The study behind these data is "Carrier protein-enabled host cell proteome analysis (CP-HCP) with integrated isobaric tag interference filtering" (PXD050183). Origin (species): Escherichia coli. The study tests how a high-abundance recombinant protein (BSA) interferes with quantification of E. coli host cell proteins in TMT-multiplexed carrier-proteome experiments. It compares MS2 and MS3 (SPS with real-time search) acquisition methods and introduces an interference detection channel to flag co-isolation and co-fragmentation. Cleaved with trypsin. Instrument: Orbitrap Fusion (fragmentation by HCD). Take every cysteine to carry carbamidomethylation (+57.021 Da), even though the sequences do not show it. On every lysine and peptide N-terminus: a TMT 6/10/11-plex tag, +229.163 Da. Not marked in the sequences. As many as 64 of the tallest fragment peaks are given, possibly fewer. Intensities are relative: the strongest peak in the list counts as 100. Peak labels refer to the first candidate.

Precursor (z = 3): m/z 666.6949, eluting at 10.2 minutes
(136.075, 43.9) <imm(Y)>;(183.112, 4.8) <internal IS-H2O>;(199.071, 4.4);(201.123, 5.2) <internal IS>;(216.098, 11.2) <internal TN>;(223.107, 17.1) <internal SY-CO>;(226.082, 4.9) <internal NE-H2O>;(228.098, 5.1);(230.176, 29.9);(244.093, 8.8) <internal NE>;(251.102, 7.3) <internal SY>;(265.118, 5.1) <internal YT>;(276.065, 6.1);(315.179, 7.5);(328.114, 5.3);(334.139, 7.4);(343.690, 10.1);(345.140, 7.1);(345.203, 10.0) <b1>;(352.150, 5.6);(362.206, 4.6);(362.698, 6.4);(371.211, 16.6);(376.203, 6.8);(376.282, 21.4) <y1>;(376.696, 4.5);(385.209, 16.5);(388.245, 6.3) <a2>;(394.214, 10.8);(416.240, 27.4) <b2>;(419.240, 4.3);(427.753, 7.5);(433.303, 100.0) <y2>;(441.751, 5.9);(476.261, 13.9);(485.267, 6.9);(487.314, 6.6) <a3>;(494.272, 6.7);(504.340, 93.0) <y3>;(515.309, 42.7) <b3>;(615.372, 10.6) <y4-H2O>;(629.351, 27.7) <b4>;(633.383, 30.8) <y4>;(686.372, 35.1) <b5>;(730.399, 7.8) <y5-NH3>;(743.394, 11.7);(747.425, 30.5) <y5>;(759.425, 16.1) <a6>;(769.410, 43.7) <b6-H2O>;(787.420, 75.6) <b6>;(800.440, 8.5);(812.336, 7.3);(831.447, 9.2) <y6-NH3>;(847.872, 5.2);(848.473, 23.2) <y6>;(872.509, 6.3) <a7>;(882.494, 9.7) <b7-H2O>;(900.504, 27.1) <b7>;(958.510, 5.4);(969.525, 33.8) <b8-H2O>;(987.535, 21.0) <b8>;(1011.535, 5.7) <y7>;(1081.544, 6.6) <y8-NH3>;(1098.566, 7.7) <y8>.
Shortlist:
#1 DAVNGTISYTNEAGK, 0.99
Modified residues: only the fixed ones
Calculated monoisotopic mass: 1997.0471 Da
Mass error: +7.9 ppm
Cleavages seen: 14 of 14